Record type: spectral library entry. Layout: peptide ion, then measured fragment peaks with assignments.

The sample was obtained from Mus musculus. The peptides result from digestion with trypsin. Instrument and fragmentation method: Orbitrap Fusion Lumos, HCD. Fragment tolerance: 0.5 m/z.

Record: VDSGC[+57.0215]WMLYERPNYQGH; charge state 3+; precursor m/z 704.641
```
110.27  25 (immonium H)
143.17  15
156.29  46 (y1)
159.31  19 (immonium W)
169.29  32
171.18  22
187.29  41 (a2)
199.37  14
213.34  32 (y2)
215.39  100 (b2)
219.41  29
233.21  15
247.45  24
261.41  36
284.44  65
302.43  18 (b3)
305.11  21
318.40  19
335.50  21
341.36  21 (y3)
360.50  26
375.25  20
376.39  28
403.39  14
431.21  36
460.49  19
495.30  21
501.16  27 (y8++)
520.11  15
523.48  38
554.80  18
563.60  72
573.81  21
574.91  16
582.25  19
583.04  17
585.26  14
586.23  17
616.55  16
618.85  26
619.93  48
639.13  80 (y10++)
642.54  14
647.26  15
648.59  26
659.26  16
673.78  17
677.21  15
677.98  27
683.15  38
686.70  19
687.48  27 (b6-H2O)
693.71  17
696.23  40
698.96  95 (precursor-H2O+++)
700.69  37
706.65  16
715.43  19 (y6)
793.58  22
797.58  33 (y12++)
949.40  15 (b8 or y15++)
950.32  17
1006.99  24 (y16++)
1125.94  28
```
Posterior probability: 0.99